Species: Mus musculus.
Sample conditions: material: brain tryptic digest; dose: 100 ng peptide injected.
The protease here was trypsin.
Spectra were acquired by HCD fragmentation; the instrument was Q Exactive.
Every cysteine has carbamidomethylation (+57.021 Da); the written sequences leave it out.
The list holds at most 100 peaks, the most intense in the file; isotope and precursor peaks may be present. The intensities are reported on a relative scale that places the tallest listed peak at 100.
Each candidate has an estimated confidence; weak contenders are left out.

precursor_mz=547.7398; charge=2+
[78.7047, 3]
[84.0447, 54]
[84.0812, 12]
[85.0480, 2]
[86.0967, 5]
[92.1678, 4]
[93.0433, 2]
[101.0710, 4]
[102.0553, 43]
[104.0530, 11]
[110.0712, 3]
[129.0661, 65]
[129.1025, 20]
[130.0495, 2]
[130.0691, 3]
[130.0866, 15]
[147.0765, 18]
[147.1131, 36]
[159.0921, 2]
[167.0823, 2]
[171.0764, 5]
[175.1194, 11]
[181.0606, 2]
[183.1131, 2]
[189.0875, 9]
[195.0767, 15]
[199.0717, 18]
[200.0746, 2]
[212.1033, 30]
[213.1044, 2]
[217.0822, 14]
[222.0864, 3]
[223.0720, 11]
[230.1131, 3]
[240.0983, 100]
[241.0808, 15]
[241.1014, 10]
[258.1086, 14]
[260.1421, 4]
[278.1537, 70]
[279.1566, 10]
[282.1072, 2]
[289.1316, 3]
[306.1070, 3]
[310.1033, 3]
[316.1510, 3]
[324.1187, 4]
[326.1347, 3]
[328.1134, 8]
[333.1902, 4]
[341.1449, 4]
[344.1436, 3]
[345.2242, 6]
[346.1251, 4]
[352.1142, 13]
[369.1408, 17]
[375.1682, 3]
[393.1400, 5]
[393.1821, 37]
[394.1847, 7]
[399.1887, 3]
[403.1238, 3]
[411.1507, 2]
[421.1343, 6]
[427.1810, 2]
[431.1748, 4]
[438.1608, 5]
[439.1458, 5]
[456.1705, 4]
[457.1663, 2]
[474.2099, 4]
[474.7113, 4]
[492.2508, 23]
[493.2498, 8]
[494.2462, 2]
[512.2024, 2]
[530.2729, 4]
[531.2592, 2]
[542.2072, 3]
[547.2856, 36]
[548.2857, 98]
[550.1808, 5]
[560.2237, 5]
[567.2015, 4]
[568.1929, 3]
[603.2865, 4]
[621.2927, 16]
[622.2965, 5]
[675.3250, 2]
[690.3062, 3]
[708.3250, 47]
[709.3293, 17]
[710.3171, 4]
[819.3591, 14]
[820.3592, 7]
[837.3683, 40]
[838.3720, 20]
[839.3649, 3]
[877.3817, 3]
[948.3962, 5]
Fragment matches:
| m/z | ion |
|---|---|
| 147.1131 | y(1) |
| 278.1537 | y(2) |
| 393.1821 | y(3) |
| 492.2508 | y(4) |
| 621.2927 | y(5) |
| 708.3250 | y(6) |
| 837.3683 | y(7) |
| 258.1086 | b(2) |
| 129.1025 | y(1)-H2O |
| 130.0866 | y(1)-NH3 |
| 260.1421 | y(2)-H2O |
| 375.1682 | y(3)-H2O |
| 603.2865 | y(5)-H2O |
| 819.3591 | y(7)-H2O |
| 948.3962 | y(8)-NH3 |
| 474.2099 | y(8)-H2O^2 |
| 240.0983 | b(2)-H2O |
| 241.0808 | b(2)-NH3 |
| 369.1408 | b(3)-H2O |
| 456.1705 | b(4)-H2O |
| 102.0553 | a(1) |
| 230.1131 | a(2) |
| 189.0875 | int ES-CO |
| 199.0717 | int ES-H2O |
| 217.0822 | int ES |
| 316.1510 | int SEV |
| 326.1347 | int EVD-H2O |
| 328.1134 | int ESE-H2O |
| 344.1436 | int EVD |
| 346.1251 | int ESE |
| 431.1748 | int SEVD |
| 84.0447 | imm. E-H2O |
| 84.0812 | imm. K-NH3 |
| 101.0710 | imm. Q |
| 104.0530 | imm. M |
| 85.0480 | imm. E-H2O+i |
| 200.0746 | int ES-H2O+i |
| 241.1014 | b(2)-H2O+i |
| 279.1566 | y(2)+i |
| 394.1847 | y(3)+i |
| 474.7113 | y(8)-H2O^2+i |
| 493.2498 | y(4)+i |
| 622.2965 | y(5)+i |
| 709.3293 | y(6)+i |
| 820.3592 | y(7)-H2O+i |
| 838.3720 | y(7)+i |
Proposed peptide: EQESEVDMK
Match probability: 99%
Alternatives: n/a
PTMs: none; Matched intensity: 63%; Cleavages seen: 7 of 8; Protein match: NADH dehydrogenase [ubiquinone] iron-sulfur protein 8, mitochondrial (Ndufs8, Q8K3J1); Location: 43-51; Organism: Mus musculus; Observed mass: 1093.465 Da; Residues whose order the peaks leave open: E1-Q2